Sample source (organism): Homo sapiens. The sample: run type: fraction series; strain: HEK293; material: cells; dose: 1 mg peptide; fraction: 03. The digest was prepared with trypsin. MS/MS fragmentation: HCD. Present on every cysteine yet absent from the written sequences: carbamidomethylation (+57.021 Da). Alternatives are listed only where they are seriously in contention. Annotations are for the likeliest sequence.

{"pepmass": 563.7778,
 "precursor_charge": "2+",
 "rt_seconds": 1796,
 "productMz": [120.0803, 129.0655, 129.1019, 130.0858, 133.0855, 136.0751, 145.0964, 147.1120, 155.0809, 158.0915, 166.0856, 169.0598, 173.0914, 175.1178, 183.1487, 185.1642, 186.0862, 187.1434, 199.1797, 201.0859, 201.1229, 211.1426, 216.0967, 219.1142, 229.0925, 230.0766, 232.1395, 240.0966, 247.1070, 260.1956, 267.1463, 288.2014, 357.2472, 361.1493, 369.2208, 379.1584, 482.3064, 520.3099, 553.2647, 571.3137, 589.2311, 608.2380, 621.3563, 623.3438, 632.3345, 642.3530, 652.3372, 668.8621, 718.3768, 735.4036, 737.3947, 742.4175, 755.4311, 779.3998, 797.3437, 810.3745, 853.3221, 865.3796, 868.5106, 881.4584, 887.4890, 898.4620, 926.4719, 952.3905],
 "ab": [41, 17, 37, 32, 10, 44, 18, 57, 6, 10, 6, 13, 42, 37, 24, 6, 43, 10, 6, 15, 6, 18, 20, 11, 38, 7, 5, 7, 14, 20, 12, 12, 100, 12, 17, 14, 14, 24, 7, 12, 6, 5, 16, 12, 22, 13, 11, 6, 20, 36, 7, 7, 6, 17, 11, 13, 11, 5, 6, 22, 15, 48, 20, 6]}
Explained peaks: 147.11 y1 +K, 260.20 y2 +I, 357.25 y3 +P, 520.31 y4 +Y, 621.36 y5 +T, 735.40 y6 +N, 898.46 y7 +Y, 229.09 b2 +[+43.0058]-GQ, 129.10 y1-H2O, 130.09 y1-NH3, 718.38 y6-NH3, 589.23 b5-H2O, 361.15 internal YNT-H2O, 379.16 internal YNT, 136.08 imm. Y
Peptide call: [+43.0058]-GQYNTYPIK
Reliability: 99%
Chemical formula: C51H75N13O16
Theoretical neutral mass: 1125.5455 Da
Error: -3.9 ppm
Share of listed intensity explained: 43%
Bond coverage: 7 of 8
Order taken from the database: G1-Q2